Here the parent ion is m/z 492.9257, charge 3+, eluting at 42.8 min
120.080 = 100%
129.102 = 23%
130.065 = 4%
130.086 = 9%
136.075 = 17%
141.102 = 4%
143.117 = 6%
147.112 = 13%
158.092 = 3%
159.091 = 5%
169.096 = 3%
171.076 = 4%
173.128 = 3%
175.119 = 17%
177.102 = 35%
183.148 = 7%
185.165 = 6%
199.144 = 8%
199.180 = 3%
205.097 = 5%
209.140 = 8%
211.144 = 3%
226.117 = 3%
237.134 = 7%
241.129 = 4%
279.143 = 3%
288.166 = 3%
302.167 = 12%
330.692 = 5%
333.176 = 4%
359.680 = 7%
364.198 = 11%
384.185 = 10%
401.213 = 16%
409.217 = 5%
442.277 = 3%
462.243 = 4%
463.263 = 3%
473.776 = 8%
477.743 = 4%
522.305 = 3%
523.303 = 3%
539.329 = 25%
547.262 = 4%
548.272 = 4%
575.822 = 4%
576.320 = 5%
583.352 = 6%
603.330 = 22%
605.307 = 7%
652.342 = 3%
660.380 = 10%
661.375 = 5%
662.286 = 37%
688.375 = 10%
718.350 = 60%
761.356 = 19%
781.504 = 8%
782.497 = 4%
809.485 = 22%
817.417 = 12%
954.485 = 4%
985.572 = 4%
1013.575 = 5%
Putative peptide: DRFQDVLPAM[Oxidation]IR
Confidence: 0.90
Also possible: -
Modified residues: oxidation on M10
Molecular formula: C64H105N19O19S
Calculated mass: 1475.7555 Da
Precursor error: -0.1 ppm
Intensity explained: 36%
Cleavages seen: 5 of 11
Order not shown by the fragments: D1-Q4, P8-I11
Peak identities:
120.08	F immonium
158.09	y1-NH3
175.12	y1
302.17	y5²⁺
442.28	y4-CH4SO
539.33	y5-CH4SO
547.26	b4
603.33	y5
662.29	b5
761.36	b6

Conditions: Material from Arabidopsis thaliana was analysed. The study examines how Rubisco large subunit (RbcL) in Arabidopsis is processed at its N-terminus by chloroplast aminopeptidases (MetAP1C, AMPP2) and the acetyltransferase GNAT7. It asks how disrupting this pathway affects Rubisco assembly, stimulation and stability. This dataset is a quantitative proteome analysis related to AMPP2. The proteins underwent trypsin digestion. Acquired on Orbitrap Exploris 480 with HCD.